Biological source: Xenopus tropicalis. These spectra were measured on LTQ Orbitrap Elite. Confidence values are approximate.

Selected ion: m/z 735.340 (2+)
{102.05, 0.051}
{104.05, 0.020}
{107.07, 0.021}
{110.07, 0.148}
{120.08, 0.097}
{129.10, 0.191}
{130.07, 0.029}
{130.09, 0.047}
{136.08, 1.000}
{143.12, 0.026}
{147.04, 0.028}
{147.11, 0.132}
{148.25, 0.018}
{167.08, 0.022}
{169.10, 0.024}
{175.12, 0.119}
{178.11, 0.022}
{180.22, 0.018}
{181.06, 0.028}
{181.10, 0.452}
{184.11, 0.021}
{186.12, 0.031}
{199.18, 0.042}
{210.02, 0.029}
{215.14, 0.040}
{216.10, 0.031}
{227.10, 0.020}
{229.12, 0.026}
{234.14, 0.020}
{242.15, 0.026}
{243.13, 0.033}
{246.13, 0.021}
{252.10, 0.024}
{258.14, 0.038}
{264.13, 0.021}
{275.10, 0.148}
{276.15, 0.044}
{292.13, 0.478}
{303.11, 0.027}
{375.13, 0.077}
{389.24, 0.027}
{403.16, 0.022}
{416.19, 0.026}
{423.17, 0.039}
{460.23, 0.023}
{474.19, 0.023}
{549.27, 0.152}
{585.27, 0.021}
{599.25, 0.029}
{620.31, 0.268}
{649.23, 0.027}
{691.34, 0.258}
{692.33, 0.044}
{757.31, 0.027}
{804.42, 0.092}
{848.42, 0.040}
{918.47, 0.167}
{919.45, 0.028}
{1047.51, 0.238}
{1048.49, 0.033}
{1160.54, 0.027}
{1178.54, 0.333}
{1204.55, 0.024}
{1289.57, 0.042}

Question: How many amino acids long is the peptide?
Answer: 12 residues in total.

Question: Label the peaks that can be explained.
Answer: 102.05 is immonium E, 104.05 is immonium M, 129.10 is y1-18, 130.09 is y1-17, 136.08 is immonium Y, 147.11 is y1, 215.14 is internal LE-28, 243.13 is internal LE, 258.14 is y2-18, 264.13 is a2, 275.10 is b2-17, 276.15 is y2, 292.13 is b2, 303.11 is internal AAC(cam), 375.13 is internal MEN, 389.24 is y3, 403.16 is internal C(cam)LE, 416.19 is internal LAAC(cam), 423.17 is b3, 474.19 is internal AC(cam)LE, 549.27 is y4, 620.31 is y5, 649.23 is b5-17, 691.34 is y6, 804.42 is y7, 918.47 is y8, 1047.51 is y9, 1160.54 is y10-18, 1178.54 is y10, 1289.57 is y11-17

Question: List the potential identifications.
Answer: YQMENLAAC(cam)LEK (0.99)

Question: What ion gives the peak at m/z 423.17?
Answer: That's b3 at m/z 423.17, in other words the first 3 residues (YQM), charge 1+.

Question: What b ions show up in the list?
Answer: b2 and b3.

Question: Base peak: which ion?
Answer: m/z: 136.08 | Ion: immonium Y | Description: the immonium ion of tyrosine

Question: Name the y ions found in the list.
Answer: y1, y2, y3, y4, y5, y6, y7, y8, y9 and y10.